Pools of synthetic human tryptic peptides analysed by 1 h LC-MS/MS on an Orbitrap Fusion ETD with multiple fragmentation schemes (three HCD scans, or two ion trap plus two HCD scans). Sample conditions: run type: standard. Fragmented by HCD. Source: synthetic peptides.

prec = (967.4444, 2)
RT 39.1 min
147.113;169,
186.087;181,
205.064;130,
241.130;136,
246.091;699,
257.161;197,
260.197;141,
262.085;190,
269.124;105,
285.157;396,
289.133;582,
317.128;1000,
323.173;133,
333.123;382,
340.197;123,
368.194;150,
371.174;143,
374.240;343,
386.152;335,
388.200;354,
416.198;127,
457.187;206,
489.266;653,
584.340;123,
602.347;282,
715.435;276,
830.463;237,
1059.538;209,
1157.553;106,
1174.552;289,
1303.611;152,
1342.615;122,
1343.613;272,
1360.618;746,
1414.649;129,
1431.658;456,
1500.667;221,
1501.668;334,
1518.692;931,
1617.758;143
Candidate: MGGAVSAGEDNDDLIDNLK
Confidence: confident
Modified residues: none | Mass error: +0.4 ppm | Residues whose order the peaks leave open: M1-G3, N11-D12
Peak annotations: 147.11 = y1, 260.20 = y2, 374.24 = y3, 489.27 = y4, 602.35 = y5, 715.44 = y6, 830.46 = y7, 1059.54 = y9, 1174.55 = y10, 1303.61 = y11, 1360.62 = y12, 1431.66 = y13, 1518.69 = y14, 1617.76 = y15, 246.09 = b3, 317.13 = b4, 416.20 = b5, 584.34 = y5-H2O, 1342.62 = y12-H2O, 1500.67 = y14-H2O, 1501.67 = y14-NH3, 289.13 = a4, 388.20 = a5, 186.09 = internal GGA, 285.16 = internal GGAV